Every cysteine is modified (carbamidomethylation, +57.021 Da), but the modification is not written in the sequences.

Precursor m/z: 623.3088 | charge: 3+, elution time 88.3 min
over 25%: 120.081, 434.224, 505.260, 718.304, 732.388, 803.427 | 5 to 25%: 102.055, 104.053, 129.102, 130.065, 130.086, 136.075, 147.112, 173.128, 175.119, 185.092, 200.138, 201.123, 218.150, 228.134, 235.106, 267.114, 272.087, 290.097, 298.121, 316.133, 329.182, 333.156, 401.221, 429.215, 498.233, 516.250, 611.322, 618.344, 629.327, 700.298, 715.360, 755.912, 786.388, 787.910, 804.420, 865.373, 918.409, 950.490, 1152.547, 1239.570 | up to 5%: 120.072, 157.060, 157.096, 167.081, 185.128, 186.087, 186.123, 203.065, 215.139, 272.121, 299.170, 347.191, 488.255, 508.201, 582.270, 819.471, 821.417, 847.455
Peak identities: y1+ +K at 147.11, y2+ +A at 218.15, y3+ +E at 347.19, y4+ +S at 434.22, y5+ +A at 505.26, y6+ +L at 618.34, y7+ +N at 732.39, y8+ +A at 803.43, y9+ +F at 950.49, y11+ +SD at 1152.55, y12+ +S at 1239.57, b2+ +IS at 201.12, b5+ +PSM at 516.25, b6+ +L at 629.33, b9+ +SSD at 918.41, y1-H2O+ at 129.10, y1-NH3+ at 130.09, y2-H2O+ at 200.14, y3-H2O+ at 329.18, y7-NH3+ at 715.36, y8-NH3+ at 786.39, b5-H2O+ at 498.23, b6-H2O+ at 611.32, a2+ at 173.13, a5+ at 488.26, int. SP-CO at 157.10, int. SP-H2O at 167.08, int. SP at 185.09, int. LA at 185.13, int. AN at 186.09, int. SD at 203.07, int. NL at 228.13, int. SSD-H2O at 272.09, int. SPS at 272.12, int. SSD at 290.10, int. PSM-H2O at 298.12, int. ANL at 299.17, int. PSM at 316.13, int. FAN at 333.16, int. PSML at 429.22, E immonium at 102.06, M immonium at 104.05, F immonium at 120.08
Candidate: ISPSMLSSDFANLASEAK (99%)
Modified residues: none
Formula: C80H130N20O29S
Precursor mass error: +0.7 ppm
Matched intensity: 81%
Bonds covered: 13 of 17
Order taken from the database: I1-S2, P3-M5, S8-D9

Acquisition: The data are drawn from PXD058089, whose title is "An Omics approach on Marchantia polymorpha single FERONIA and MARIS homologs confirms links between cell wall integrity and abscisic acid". The biological source of the sample is Marchantia polymorpha. Enzyme used for proteolysis: trypsin. Spectra from Q Exactive Plus, fragmentation method HCD.